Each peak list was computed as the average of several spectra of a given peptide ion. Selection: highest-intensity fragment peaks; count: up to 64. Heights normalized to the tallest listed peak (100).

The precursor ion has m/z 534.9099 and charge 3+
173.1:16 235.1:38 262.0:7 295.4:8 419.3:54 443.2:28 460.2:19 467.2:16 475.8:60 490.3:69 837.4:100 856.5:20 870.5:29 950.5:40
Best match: ENC[+45.9877]IFLDNPHQAR
Confidence: 60%
Peak identities: 419.3 is y7 2+ | 467.2 is y8-NH3 2+ or y8-H2O 2+ | 475.8 is y8 2+ | 837.4 is y7 | 950.5 is y8

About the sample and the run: This sample is of Escherichia coli origin. The technique used to fragment the peptides was HCD. Expect fragment mass errors of up to 0.5 m/z.